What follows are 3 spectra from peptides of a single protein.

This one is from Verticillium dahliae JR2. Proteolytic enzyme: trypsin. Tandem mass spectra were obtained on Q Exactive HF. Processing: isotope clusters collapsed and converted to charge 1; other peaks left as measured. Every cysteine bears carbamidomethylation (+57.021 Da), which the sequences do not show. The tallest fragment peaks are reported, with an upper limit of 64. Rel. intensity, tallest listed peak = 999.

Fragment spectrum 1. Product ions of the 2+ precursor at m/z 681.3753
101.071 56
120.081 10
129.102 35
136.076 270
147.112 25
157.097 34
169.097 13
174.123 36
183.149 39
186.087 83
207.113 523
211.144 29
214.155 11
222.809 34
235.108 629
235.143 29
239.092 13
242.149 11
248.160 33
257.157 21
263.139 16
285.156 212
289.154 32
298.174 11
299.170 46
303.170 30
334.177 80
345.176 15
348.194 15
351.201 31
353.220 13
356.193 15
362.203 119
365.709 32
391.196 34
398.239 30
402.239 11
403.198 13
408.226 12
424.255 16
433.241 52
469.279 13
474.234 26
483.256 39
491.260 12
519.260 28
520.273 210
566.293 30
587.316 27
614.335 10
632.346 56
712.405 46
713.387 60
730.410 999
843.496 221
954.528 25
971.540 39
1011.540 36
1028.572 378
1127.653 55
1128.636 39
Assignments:
147.11 y1 +K
248.16 y2 +T
362.20 y3 +N
433.24 y4 +A
520.27 y5 +S
730.41 y7 +PI
365.71 y7^2
843.50 y8 +L
971.54 y9 +Q
1028.57 y10 +G
1127.65 y11 +V
235.11 b2 +AY
334.18 b3 +V
391.20 b4 +G
519.26 b5 +Q
632.35 b6 +L
129.10 y1-H2O
345.18 y3-NH3
712.41 y7-H2O
713.39 y7-NH3
954.53 y9-NH3
1011.54 y10-NH3
614.34 b6-H2O
207.11 a2
491.26 a5
157.10 int. VG
183.15 int. LP-CO
186.09 int. GQ
211.14 int. LP
214.16 int. QL-CO
235.14 int. YV-CO
242.15 int. QL
263.14 int. YV
285.16 int. VGQ
298.17 int. PIS
299.17 int. GQL
398.24 int. VGQL
483.26 int. PISAN
101.07 imm. Q
136.08 imm. Y
Top hit: AYVGQLPISANTK (confident)

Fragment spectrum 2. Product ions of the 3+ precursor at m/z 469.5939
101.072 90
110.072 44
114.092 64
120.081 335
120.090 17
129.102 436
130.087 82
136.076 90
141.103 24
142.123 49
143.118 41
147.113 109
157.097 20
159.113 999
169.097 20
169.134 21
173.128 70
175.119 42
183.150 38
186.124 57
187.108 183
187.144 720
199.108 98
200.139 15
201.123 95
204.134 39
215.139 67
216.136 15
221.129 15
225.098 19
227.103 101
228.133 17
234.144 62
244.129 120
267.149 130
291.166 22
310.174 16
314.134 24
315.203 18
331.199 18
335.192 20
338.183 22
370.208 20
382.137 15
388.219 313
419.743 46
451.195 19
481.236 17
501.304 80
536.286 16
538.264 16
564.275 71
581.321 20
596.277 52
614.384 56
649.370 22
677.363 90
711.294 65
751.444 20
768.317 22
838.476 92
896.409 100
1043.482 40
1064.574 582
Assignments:
147.11 y1 +K
234.14 y2 +S
291.17 y3 +G
388.22 y4 +P
501.30 y5 +L
614.38 y6 +I
751.44 y7 +H
838.48 y8 +S
419.74 y8^2
1064.57 y10 +PE
187.11 b2 +SV
244.13 b3 +G
129.10 y1-H2O
130.09 y1-NH3
370.21 y4-H2O
169.10 b2-H2O
159.11 a2
216.14 a3
157.10 int. VG
199.11 int. PE-CO
225.10 int. SH
227.10 int. PE
314.13 int. PES
338.18 int. SHI
451.20 int. PESH
564.28 int. PESHI
677.36 int. PESHIL
110.07 imm. H
Top hit: SVGVPESHILPGSK (confident)

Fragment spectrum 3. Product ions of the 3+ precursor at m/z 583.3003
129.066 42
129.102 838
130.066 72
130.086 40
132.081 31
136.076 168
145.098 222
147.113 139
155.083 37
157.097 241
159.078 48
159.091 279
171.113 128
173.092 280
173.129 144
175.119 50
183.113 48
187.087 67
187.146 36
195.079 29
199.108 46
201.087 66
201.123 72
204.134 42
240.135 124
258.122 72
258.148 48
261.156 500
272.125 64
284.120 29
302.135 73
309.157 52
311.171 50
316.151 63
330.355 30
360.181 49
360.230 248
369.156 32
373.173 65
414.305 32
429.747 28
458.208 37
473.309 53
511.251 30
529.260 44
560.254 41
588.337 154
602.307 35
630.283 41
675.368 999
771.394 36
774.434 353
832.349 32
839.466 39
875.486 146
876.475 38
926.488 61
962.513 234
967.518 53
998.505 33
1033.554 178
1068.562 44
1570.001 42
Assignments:
147.11 y1 +K
204.13 y2 +G
261.16 y3 +G
473.31 y5 +IV
588.34 y6 +D
675.37 y7 +S
774.43 y8 +V
875.49 y9 +T
962.51 y10 +S
1033.55 y11 +A
157.10 b2 +GV
258.15 b3 +T
529.26 b6 +AEA
130.09 y1-NH3
240.14 b3-H2O
311.17 b4-H2O
511.25 b6-H2O
129.10 a2
145.10 int. TA-CO
155.08 int. TA-H2O
159.08 int. AS
173.09 int. TA
173.13 int. VT-CO
183.11 int. VT-H2O
201.09 int. AE
201.12 int. VT
258.12 int. AW
272.13 int. AEA
302.14 int. TAE
316.15 int. SDI
373.17 int. TAEA
159.09 imm. W
Top hit: GVTAEAWASTVSDIVGGK (confident)

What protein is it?
Alanine--tRNA ligase (ALA1, A0A2J8DPF8).

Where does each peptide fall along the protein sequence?
SVGVPESHILPGSK (160-173), AYVGQLPISANTK (848-860), GVTAEAWASTVSDIVGGK (904-921).

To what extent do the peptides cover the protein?
5%, that is 45 of 956 residues.